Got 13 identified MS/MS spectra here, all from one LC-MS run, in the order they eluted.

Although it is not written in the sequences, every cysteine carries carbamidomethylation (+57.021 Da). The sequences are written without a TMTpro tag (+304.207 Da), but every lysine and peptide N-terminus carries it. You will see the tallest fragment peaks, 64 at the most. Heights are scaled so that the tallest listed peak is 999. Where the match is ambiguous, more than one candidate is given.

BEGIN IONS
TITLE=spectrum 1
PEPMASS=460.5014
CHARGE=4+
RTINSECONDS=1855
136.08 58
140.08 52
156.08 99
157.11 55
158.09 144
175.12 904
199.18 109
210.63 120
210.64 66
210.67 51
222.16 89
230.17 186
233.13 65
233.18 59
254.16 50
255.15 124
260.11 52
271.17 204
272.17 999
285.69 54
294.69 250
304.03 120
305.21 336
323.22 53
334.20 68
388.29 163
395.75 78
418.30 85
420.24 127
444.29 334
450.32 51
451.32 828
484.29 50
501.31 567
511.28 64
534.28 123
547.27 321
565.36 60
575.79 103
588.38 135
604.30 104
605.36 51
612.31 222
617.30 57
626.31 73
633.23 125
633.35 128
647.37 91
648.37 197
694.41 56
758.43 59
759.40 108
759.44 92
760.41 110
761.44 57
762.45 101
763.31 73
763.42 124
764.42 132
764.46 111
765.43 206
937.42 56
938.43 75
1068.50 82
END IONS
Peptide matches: {"RPPYCDGTHK": 0.90}
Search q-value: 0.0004
Ion assignments: y1 at 451.32; cleaved tag at 305.21; b6(2+) at 547.27; y2(2+) at 294.69; b2-NH3(2+) at 271.17; y2 at 588.38; internal-PPYCD at 633.23; b7(2+) at 575.79; b8(2+) at 626.31; imm. Y at 136.08; b8-H2O(2+) at 617.30

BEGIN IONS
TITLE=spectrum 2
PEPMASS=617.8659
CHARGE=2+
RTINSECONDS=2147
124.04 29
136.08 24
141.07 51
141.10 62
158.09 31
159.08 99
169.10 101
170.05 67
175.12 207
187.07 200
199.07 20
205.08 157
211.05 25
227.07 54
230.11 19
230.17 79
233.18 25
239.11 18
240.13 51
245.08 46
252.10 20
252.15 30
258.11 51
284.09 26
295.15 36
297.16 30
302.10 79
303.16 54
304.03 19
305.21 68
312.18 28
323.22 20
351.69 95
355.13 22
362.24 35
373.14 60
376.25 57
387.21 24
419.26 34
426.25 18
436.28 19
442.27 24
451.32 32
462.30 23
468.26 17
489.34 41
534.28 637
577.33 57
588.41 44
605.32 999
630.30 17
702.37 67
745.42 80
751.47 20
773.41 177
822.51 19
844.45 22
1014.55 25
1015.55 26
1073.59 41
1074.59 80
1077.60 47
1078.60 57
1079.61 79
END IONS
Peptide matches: {"AIVYATHR": 0.90}
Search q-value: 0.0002
Source protein: Proteasome subunit beta type-8 (Psmb8, P28064)
Ion assignments: y1 at 175.12; cleaved tag at 305.21; b1 at 376.25; b3 at 588.41; b2 at 489.34; y2-NH3 at 295.15; y1-NH3 at 158.09; y2 at 312.18; imm. Y at 136.08; b4 at 751.47; b5 at 822.51; y5-NH3 at 630.30

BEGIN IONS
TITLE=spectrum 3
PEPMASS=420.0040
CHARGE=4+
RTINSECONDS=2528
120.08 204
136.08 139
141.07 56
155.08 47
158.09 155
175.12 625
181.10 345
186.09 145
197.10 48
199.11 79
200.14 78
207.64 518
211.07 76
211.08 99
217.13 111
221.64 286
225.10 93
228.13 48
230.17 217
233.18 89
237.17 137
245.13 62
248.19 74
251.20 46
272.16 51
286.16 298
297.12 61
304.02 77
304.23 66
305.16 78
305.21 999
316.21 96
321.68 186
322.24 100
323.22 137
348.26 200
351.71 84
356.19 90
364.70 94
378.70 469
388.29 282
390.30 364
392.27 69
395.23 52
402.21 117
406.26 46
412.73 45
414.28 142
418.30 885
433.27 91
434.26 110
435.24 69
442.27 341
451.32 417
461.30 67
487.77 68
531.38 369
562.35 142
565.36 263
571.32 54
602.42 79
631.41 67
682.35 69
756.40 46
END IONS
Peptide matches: {"ILATGGASHNK": 0.99}
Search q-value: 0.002
Source protein: Xylulose kinase (Xylb, Q3MIF4)
Ion assignments: cleaved tag at 305.21; b1 at 418.30; y1 at 451.32; b2 at 531.38; a1 at 390.30; y2 at 565.36; internal-GGA at 186.09; y3(2+) at 351.71; b3 at 602.42; y7(2+) at 487.77; y4(2+) at 395.23

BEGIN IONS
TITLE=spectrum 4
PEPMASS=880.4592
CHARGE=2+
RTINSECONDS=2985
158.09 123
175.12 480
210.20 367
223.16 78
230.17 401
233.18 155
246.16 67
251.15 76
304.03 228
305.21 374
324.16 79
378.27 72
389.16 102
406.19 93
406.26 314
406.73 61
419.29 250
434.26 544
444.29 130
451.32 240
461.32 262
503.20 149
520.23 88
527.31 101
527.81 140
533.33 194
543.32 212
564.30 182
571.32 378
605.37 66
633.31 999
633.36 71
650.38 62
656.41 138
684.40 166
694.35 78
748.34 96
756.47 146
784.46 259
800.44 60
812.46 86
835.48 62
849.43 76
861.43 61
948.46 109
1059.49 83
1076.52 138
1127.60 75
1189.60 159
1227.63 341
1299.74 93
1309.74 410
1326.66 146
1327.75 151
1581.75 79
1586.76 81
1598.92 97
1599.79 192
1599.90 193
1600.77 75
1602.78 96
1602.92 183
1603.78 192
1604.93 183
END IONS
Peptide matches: {"EHLQSLDINCAR": 0.99}
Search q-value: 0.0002
Source protein: Cytochrome P450 2E1 (Cyp2e1, P05182)
Ion assignments: y5 at 633.31; b1 at 434.26; y1 at 175.12; b2 at 571.32; cleaved tag at 305.21; a1 at 406.26; a4 at 784.46; a2 at 543.32; b7(2+) at 564.30; b3 at 684.40; y10 at 1189.60; y4-NH3 at 503.20; y11 at 1326.66; y9 at 1076.52; a3 at 656.41; y1-NH3 at 158.09; y8 at 948.46; y3-NH3 at 389.16; y6 at 748.34; y3 at 406.19; y4 at 520.23; b4 at 812.46; y9-NH3 at 1059.49; internal-HL-CO at 223.16; internal-HL at 251.15; b7 at 1127.60; y2 at 246.16; y7 at 861.43

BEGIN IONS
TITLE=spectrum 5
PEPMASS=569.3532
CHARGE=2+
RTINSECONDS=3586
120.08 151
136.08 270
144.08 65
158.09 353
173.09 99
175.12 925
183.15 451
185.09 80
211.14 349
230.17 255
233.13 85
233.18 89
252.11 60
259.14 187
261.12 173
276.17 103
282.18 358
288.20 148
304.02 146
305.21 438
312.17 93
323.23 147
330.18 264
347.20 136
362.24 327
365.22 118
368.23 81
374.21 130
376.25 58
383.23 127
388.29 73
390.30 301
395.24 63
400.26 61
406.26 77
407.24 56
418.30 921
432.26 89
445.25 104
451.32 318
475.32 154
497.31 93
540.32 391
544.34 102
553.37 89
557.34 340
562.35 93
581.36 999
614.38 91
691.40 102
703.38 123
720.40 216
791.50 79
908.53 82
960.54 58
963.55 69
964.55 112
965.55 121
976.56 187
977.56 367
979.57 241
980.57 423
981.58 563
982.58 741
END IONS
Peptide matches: {"LYPIATR": 0.99}
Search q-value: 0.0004
Source protein: Cytochrome P450 3A18 (Cyp3a18, Q64581)
Ion assignments: b2 at 581.36; y1 at 175.12; b1 at 418.30; internal-PI-CO at 183.15; cleaved tag at 305.21; y5-NH3 at 540.32; internal-PIA at 282.18; y1-NH3 at 158.09; internal-PI at 211.14; y5 at 557.34; a1 at 390.30; imm. Y at 136.08; y3-NH3 at 330.18; y6 at 720.40; y2-NH3 at 259.14; internal-YP at 261.12; y3 at 347.20; internal-YPI at 374.21; internal-PIAT at 383.23; y6-NH3 at 703.38; internal-YPIA at 445.25; y2 at 276.17; internal-AT at 173.09; a2 at 553.37; internal-YP-CO at 233.13; b4 at 791.50

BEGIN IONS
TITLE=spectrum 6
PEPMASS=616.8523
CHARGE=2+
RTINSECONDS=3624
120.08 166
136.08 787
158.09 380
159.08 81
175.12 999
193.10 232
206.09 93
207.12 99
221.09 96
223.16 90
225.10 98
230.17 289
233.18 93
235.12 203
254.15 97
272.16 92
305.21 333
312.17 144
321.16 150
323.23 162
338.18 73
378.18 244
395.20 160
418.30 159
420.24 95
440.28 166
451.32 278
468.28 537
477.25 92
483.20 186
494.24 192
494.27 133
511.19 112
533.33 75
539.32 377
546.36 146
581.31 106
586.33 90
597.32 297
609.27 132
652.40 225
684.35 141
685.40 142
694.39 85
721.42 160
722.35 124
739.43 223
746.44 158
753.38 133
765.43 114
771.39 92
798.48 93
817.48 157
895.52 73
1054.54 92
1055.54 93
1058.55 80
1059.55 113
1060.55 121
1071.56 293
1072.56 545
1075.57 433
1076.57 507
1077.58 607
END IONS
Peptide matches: {"YALSVGYR": 0.99}
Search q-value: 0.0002
Source protein: Aldo-keto reductase family 1 member A1 (Akr1a1, P51635)
Ion assignments: y1 at 175.12; imm. Y at 136.08; b1 at 468.28; y1-NH3 at 158.09; b2 at 539.32; cleaved tag at 305.21; y3-NH3 at 378.18; b3 at 652.40; b4 at 739.43; a1 at 440.28; b4-H2O at 721.42; y3 at 395.20; y2-NH3 at 321.16; y4 at 494.27; y7 at 765.43; y5 at 581.31; internal-ALS-H2O at 254.15; internal-ALS at 272.16; y4-NH3 at 477.25; y6 at 694.39; y2 at 338.18; b6 at 895.52

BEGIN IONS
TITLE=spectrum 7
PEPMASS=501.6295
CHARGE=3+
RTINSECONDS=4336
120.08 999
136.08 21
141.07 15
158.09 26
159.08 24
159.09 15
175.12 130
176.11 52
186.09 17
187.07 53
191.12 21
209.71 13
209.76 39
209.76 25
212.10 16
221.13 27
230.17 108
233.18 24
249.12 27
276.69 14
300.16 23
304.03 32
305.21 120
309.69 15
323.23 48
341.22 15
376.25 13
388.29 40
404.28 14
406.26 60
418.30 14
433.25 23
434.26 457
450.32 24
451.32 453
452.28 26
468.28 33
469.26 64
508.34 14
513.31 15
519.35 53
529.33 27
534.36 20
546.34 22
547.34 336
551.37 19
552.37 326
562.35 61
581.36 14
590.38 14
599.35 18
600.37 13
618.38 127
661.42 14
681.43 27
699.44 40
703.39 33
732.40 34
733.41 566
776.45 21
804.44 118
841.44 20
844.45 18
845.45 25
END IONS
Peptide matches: {"EIADAFTK": 0.99}
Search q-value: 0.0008
Source protein: 4-trimethylaminobutyraldehyde dehydrogenase (Aldh9a1, Q9JLJ3)
Ion assignments: imm. F at 120.08; b4 at 733.41; b1 at 434.26; y1 at 451.32; b2 at 547.34; y2 at 552.37; b3 at 618.38; cleaved tag at 305.21; b5 at 804.44; a1 at 406.26; a2 at 519.35; internal-AD at 187.07; y3 at 699.44; b2-H2O at 529.33; y3-H2O at 681.43; internal-FT-CO at 221.13; internal-FT at 249.12; internal-AD-CO at 159.08; internal-IAD at 300.16; a5 at 776.45; y2-H2O at 534.36; y3-H2O(2+) at 341.22; a3 at 590.38; y2(2+) at 276.69; b3-H2O at 600.37

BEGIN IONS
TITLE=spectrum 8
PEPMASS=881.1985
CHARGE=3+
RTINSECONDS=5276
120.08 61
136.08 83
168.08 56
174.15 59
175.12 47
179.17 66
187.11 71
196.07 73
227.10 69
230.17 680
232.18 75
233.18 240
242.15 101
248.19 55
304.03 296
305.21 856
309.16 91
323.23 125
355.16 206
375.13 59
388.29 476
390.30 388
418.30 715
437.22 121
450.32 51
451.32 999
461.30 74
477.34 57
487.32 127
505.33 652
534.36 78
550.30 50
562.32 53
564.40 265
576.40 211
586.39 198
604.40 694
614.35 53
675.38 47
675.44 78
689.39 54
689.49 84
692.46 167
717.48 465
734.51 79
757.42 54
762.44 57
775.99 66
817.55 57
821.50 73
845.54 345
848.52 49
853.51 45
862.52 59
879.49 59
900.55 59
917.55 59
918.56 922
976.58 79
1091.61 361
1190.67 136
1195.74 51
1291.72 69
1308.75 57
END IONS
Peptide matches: {"LSVLQMDVTKPEQIK": 0.99}
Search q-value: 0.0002
Source protein: Estradiol 17-beta-dehydrogenase 2 (Hsd17b2, Q62730)
Ion assignments: y1 at 451.32; y5 at 918.56; cleaved tag at 305.21; b1 at 418.30; b3 at 604.40; b2 at 505.33; b4 at 717.48; a1 at 390.30; b7 at 1091.61; b5 at 845.54; y2 at 564.40; a3 at 576.40; internal-PEQ at 355.16; b3-H2O at 586.39; y3 at 692.46; b8 at 1190.67; b2-H2O at 487.32; internal-LQ at 242.15; a4 at 689.49; b6 at 976.58; y3-NH3 at 675.44; internal-TK at 534.36; y4 at 821.50; internal-SV at 187.11; internal-PE at 227.10; b9 at 1291.72; y8(2+) at 775.99; b10(2+) at 862.52; y5-H2O at 900.55; internal-QMD at 375.13; a5 at 817.55; a2 at 477.34; b10-H2O(2+) at 853.51

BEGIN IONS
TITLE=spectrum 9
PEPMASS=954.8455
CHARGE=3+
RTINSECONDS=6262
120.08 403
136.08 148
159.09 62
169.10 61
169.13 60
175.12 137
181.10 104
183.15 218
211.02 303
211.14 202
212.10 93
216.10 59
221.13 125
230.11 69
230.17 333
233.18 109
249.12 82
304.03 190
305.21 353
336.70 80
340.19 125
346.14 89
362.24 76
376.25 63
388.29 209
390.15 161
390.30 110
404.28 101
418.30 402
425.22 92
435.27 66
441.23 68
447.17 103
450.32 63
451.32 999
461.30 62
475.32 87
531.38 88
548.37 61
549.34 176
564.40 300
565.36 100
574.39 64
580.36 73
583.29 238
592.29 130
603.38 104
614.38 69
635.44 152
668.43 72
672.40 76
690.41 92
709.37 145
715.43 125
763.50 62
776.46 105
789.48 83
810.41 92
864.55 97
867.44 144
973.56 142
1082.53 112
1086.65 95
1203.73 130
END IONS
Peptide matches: {"LMCTGSQTFESLPLETQALK": 0.99}
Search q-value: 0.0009
Source protein: Elongation factor-like GTPase 1 (Efl1, A6JCK4)
Ion assignments: y1 at 451.32; imm. F at 120.08; b1 at 418.30; cleaved tag at 305.21; y2 at 564.40; b2 at 549.34; y3 at 635.44; b3 at 709.37; b5 at 867.44; y8 at 1203.73; internal-PLE at 340.19; b7 at 1082.53; a1 at 390.30; y5 at 864.55; b4 at 810.41; internal-PLET at 441.23; y4 at 763.50

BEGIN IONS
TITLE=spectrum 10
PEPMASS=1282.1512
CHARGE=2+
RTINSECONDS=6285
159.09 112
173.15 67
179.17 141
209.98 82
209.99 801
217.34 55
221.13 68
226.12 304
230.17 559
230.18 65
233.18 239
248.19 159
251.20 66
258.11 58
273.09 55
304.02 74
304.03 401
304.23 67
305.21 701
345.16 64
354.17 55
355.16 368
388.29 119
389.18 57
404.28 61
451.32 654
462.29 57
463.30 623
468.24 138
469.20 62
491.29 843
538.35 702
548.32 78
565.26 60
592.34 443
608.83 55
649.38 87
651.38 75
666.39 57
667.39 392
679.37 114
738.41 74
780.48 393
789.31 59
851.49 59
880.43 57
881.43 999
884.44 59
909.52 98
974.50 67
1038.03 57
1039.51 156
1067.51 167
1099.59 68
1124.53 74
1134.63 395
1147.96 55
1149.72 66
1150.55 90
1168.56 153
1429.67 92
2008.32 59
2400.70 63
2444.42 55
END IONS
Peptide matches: {"WTSSDWTFNPQELESK": 0.99}
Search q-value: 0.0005
Source protein: Kynurenine--oxoglutarate transaminase 3 (Kyat3, Q58FK9)
Ion assignments: b5 at 881.43; b1 at 491.29; y2 at 538.35; cleaved tag at 305.21; y1 at 451.32; a1 at 463.30; b2 at 592.34; y7 at 1134.63; y4 at 780.48; y3 at 667.39; internal-PQE at 355.16; internal-PQ at 226.12; b6 at 1067.51; a6 at 1039.51; b7 at 1168.56; internal-PQEL at 468.24; b3 at 679.37; imm. W at 159.09; y5 at 909.52; b9 at 1429.67; b7-H2O at 1150.55; y3-H2O at 649.38; a3 at 651.38; internal-NPQE at 469.20; internal-QE at 258.11

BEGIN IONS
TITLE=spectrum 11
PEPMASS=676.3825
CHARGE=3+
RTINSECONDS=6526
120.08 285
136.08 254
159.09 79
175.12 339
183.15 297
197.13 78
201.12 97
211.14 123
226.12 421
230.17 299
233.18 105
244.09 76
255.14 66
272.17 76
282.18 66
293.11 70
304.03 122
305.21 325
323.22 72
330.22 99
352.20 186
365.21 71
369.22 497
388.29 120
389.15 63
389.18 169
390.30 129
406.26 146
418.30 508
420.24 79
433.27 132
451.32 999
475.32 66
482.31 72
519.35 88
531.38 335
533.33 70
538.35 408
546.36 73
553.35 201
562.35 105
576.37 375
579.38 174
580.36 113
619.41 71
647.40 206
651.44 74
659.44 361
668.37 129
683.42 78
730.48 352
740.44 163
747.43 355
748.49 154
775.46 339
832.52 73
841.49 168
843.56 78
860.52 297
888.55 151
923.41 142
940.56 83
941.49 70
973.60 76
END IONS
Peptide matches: {"IIQALNECLDALPPR": 0.99}
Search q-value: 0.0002
Ion assignments: b1 at 418.30; y3 at 369.22; b3 at 659.44; b4 at 730.48; y1 at 175.12; b2 at 531.38; cleaved tag at 305.21; y5 at 553.35; y3-NH3 at 352.20; a1 at 390.30; y6 at 668.37; b5 at 843.56; y2 at 272.17; y4 at 482.31; y8 at 941.49; y2-NH3 at 255.14; internal-ALP at 282.18; internal-CLD at 389.15
Further peaks fit a co-eluting peptide: QLGSGLLLVTGPLALNR (3+), giving b2 at 546.36; y6 at 683.42; y7 at 740.44; b5 at 747.43; y8 at 841.49; b6 at 860.52; y9 at 940.56; b7 at 973.60

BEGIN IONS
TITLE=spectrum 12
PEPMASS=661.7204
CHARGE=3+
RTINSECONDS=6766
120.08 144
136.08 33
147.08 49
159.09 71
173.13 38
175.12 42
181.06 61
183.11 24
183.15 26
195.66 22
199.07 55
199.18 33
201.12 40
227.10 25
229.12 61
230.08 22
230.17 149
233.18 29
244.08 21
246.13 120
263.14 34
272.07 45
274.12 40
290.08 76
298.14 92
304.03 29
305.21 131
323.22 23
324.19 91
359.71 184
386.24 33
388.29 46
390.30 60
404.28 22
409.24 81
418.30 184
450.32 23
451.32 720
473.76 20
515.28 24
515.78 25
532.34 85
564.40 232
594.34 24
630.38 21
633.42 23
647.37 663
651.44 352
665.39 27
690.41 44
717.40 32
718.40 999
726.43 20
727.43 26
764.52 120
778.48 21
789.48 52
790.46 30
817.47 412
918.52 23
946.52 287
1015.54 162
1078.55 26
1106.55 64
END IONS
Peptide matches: {"INDAVECLLSLK": 0.99}
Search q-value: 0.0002
Ion assignments: b4 at 718.40; y1 at 451.32; b3 at 647.37; b5 at 817.47; y3 at 651.44; b6 at 946.52; y2 at 564.40; b1 at 418.30; cleaved tag at 305.21; y4 at 764.52; internal-CL-CO at 246.13; b2 at 532.34; internal-EC at 290.08; b7 at 1106.55; internal-VE at 229.12; a1 at 390.30; a5 at 789.48; internal-EC-H2O at 272.07; a4 at 690.41; internal-CL at 274.12; internal-LS at 201.12; internal-LS-CO at 173.13; y10-H2O(2+) at 717.40; a7 at 1078.55; internal-LS-H2O at 183.11; y3-H2O at 633.42; a6 at 918.52; internal-ND at 230.08

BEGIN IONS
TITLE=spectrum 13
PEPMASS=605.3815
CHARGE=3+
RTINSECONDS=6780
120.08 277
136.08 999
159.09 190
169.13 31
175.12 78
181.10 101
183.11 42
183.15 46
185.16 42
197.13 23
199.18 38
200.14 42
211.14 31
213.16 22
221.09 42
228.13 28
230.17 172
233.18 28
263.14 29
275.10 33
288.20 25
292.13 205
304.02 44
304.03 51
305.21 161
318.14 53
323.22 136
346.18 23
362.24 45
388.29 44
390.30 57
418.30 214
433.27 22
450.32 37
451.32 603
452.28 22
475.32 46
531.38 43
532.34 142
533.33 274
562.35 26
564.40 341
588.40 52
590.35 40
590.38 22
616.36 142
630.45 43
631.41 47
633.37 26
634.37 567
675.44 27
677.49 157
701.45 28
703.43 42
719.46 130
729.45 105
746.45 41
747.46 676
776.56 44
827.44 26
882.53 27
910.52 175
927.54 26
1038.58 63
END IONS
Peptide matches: {"LDTIYQVLLK": 0.99}
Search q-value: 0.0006
Source protein: E3 ubiquitin/ISG15 ligase TRIM25 (Trim25, Q6P7B3)
Ion assignments: imm. Y at 136.08; b4 at 747.46; y1 at 451.32; b3 at 634.37; y2 at 564.40; b2 at 533.33; b1 at 418.30; internal-YQ at 292.13; b5 at 910.52; cleaved tag at 305.21; y3 at 677.49; b3-H2O at 616.36; a4 at 719.46; b4-H2O at 729.45; b6 at 1038.58; a1 at 390.30; y4 at 776.56; internal-VL-CO at 185.16; internal-QV-CO at 200.14; internal-QV at 228.13; a5 at 882.53; internal-VL at 213.16

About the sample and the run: Sampled organism(s): Rattus norvegicus. The digest was prepared with trypsin. The fragmentation method was HCD, and the measurements were made on Q Exactive HF.